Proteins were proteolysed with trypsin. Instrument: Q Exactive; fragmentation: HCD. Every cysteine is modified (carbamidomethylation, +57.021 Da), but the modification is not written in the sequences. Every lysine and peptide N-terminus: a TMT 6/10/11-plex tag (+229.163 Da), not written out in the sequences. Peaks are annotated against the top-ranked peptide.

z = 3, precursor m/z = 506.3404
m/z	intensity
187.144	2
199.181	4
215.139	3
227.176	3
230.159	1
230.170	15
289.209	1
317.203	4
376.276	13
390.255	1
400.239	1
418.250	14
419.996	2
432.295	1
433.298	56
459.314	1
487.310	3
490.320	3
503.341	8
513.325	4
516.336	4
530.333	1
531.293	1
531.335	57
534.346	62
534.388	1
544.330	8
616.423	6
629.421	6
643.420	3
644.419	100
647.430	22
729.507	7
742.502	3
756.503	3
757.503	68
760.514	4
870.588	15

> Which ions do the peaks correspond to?
187.144 (internal TL-CO), 199.181 (internal LL-CO), 215.139 (internal TL), 227.176 (internal LL), 230.170 (tag ion), 289.209 (a1), 317.203 (b1), 376.276 (y1), 390.255 (a2), 400.239 (b2-H2O), 418.250 (b2), 433.298 (y2), 503.341 (a3), 513.325 (b3-H2O), 516.336 (y3-H2O), 531.335 (b3), 534.346 (y3), 616.423 (a4), 629.421 (y4-H2O), 644.419 (b4), 647.430 (y4), 729.507 (a5), 742.502 (y5-H2O), 757.503 (b5), 760.514 (y5), 870.588 (b6)

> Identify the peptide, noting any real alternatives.
STLLLLLTGK, 99%

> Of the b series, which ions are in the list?
b1, b2, b3, b4, b5 and b6.

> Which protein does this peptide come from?
ATP-binding cassette sub-family F member 1 (ABCF1, Q8NE71), residues 665 to 674.